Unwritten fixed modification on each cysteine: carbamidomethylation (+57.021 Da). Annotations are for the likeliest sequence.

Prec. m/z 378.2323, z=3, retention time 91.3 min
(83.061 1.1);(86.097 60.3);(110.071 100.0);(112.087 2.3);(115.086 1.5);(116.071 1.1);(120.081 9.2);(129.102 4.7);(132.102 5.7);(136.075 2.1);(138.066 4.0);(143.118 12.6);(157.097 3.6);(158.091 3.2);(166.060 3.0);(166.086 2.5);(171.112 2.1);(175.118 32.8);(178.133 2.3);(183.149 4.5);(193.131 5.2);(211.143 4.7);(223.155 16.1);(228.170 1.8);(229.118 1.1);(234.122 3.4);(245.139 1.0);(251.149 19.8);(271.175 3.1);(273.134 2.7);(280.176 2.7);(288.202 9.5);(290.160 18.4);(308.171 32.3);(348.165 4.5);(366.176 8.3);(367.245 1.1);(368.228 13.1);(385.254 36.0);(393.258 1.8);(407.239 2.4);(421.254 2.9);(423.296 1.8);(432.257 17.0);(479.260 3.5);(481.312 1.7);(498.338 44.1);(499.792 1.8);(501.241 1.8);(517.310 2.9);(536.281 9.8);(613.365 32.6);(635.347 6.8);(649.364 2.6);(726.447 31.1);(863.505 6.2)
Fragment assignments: 175.118 (y1) | 288.202 (y2) | 385.254 (y3) | 193.131 (y3²⁺) | 498.338 (y4) | 613.365 (y5) | 726.447 (y6) | 863.505 (y7) | 432.257 (y7²⁺) | 517.310 (y9²⁺) | 157.097 (b2) | 407.239 (b4) | 635.347 (b6) | 158.091 (y1-NH3) | 271.175 (y2-NH3) | 367.245 (y3-H2O) | 368.228 (y3-NH3) | 481.312 (y4-NH3) | 129.102 (a2) | 143.118 (internal-GL-CO) | 171.112 (internal-GL) | 183.149 (internal-LP-CO) | 211.143 (internal-LP) | 223.155 (internal-LH-CO) | 229.118 (internal-LD) | 251.149 (internal-LH) | 308.171 (internal-GLH) | 366.176 (internal-HLD) | 421.254 (internal-GLHL) | 479.260 (internal-LHLD) | 86.097 (immonium L/I) | 110.071 (immonium H) | 112.087 (immonium R-NH3)
Proposed peptides:
1. VGLHLDLPLR, secure
Modified residues: none
Calculated monoisotopic mass: 1131.6764 Da
Precursor error: -1.2 ppm
Cleavages seen: 9 of 9
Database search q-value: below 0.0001
From protein: Nuclear pore membrane glycoprotein 210 (nup210, F1QC46)
Protein positions: 544-553
Taxon: Danio rerio

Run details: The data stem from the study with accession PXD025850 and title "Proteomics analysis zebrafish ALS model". The sample comes from Danio rerio. Conditions of this sample: material: whole larvae; time: 6 days post fertilization. Enzyme: trypsin. Instrument = Q Exactive.